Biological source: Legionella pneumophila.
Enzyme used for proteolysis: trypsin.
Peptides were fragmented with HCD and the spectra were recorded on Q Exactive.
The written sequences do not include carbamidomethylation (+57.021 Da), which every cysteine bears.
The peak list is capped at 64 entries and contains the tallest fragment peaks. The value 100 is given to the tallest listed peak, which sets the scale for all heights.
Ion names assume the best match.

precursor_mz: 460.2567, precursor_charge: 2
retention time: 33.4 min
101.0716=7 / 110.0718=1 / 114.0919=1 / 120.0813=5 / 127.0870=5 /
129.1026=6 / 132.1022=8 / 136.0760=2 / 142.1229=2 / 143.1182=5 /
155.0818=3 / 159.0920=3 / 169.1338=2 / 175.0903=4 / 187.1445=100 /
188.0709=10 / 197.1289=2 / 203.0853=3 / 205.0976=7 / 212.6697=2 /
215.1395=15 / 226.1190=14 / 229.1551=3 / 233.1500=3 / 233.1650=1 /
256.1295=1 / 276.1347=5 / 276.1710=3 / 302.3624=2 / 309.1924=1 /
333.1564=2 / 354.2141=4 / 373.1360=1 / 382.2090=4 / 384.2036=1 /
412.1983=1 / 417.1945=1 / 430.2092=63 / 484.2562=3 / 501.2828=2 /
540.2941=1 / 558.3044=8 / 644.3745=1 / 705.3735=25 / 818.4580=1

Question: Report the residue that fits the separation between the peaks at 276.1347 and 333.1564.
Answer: Gap: 57.0217 | Match: glycine (G) | Residue mass: 57.0215

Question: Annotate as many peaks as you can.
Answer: 205.0976 = y1 +W, 276.1347 = y2 +A, 333.1564 = y3 +G, 430.2092 = y4 +P, 558.3044 = y5 +K, 705.3735 = y6 +F, 818.4580 = y7 +L, 215.1395 = b2 +TL, 644.3745 = b6, 412.1983 = y4-18, 197.1289 = b2-18, 187.1445 = a2, 127.0870 = internal PG-28, 155.0818 = internal PG, 226.1190 = internal PGA, 276.1710 = internal FK, 354.2141 = internal KPGA, 120.0813 = imm. F, 159.0920 = imm. W

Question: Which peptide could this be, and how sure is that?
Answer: TLFKPGAW (prob. 99%)

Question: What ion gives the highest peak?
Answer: m/z 187.1445 is identified as a2, representing the first 2 residues (TL), charge 1+, minus CO.

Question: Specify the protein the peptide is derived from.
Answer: SPOR domain-containing protein (I8Y58_000456, A0AAN5KP18), residues 18 to 25; the same sequence is also encoded elsewhere (other genes: 5).